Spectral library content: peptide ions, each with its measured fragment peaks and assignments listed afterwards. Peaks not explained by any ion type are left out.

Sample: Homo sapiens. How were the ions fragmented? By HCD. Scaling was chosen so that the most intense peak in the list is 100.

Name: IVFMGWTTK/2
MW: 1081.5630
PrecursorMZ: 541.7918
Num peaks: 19
84.082 14 imm. K-17
86.097 100 imm. L/I
120.081 23 imm. F
129.103 18 y1-18
130.087 9 y1-17
147.113 11 y1
159.092 3 imm. W
185.165 74 a2
213.160 26 b2
248.161 3 y2
251.123 4 int. FM-28
279.116 2 int. FM
349.210 8 y3
360.229 3 b3
535.288 2 y4
592.310 13 y5
723.351 10 y6
870.417 34 y7
969.486 4 y8
Match confidence: high, 99%

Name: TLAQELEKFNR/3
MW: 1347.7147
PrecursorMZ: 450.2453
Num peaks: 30
101.071 20 imm. Q
102.055 4 imm. E
112.087 2 imm. R-17
120.081 20 imm. F
157.133 4 int. LA-28
175.119 15 y1
185.129 2 int. LA
187.144 100 a2
197.129 8 b2-18
200.103 26 int. AQ
215.138 17 b2
243.133 2 int. EL
258.107 2 int. QE
289.161 4 y2
329.144 11 int. AQE
403.726 1 y6(2+)
436.230 14 y3
442.231 2 int. LAQE
459.242 4 y7-18(2+)
468.249 2 y7(2+)
523.275 10 y8-18(2+)
523.768 20 y8-17(2+)
532.279 2 y8(2+)
564.324 19 y4
567.797 13 y9(2+)
693.366 16 y5
806.449 16 y6
917.481 2 y7-18
918.469 4 y7-17
935.493 27 y7
Match confidence: high, 99%

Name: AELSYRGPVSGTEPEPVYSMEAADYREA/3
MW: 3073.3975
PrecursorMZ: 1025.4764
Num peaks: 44
102.055 8 imm. E
136.076 12 imm. Y
169.134 42 int. PV-28
173.092 10 a2
197.129 37 int. PV
199.108 21 int. EP-28
201.087 39 b2
227.103 63 int. EP
314.172 7 b3
324.156 22 int. PEP
360.192 15 int. PVY
375.198 13 y3
423.225 19 int. PEPV
429.213 8 b8-17(2+)
447.222 12 int. PVYS
538.263 82 y4
586.288 10 int. PEPVY
600.804 10 b12-18(2+)
609.806 7 b12(2+)
653.289 33 y5
665.328 15 b13-18(2+)
674.327 8 b13(2+)
707.310 11 int. PVYSME
713.851 6 b14-18(2+)
720.370 15 b6
724.328 40 y6
742.325 7 y13-18(2+)
751.337 76 y13(2+)
795.364 60 y7
864.385 47 y15(2+)
876.431 7 b17-18(2+)
885.448 14 b17(2+)
906.394 7 y8-18
924.407 53 y8
945.513 8 a9
973.512 44 b9
1055.449 35 y9
1060.542 17 b10
1142.482 64 y10
1305.546 61 y11
1347.656 100 b13
1501.666 38 y13
1573.751 37 b15
1727.772 20 y15
Match confidence: high, 99%

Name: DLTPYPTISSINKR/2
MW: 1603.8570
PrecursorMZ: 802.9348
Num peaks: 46
136.076 5 imm. Y
171.113 3 int. TP-28
175.119 6 y1
181.097 4 int. TP-18
199.108 5 int. TP
201.123 26 a2
229.118 32 b2
233.128 35 int. PY-28
261.123 19 int. PY
294.180 3 int. LTP-18
302.170 2 a3
303.214 1 y2
312.155 4 b3-18
312.191 1 int. LTP
330.165 16 b3
344.160 3 int. TPY-18
362.171 5 int. TPY
409.204 4 b4-18
417.256 2 y3
427.217 2 b4
459.225 2 int. TPYP
459.771 2 y8(2+)
499.293 3 y9-18(2+)
508.298 79 y9(2+)
530.337 2 y4
572.265 2 b5-18
589.829 13 y10(2+)
617.372 5 y5
629.347 3 y11-18(2+)
629.852 3 y11-18(2+) 13C
638.356 59 y11(2+)
679.875 5 y12-18(2+)
688.879 19 y12(2+)
704.403 23 y6
736.413 1 y13-18(2+)
745.421 2 y13(2+)
793.929 5 precursor-18(2+)
817.488 10 y7
918.535 9 y8
997.581 3 y9-18
998.568 4 y9-17
1015.588 100 y9
1178.651 10 y10
1258.680 1 y11-17
1275.704 50 y11
1376.756 2 y12
Match confidence: high, 99%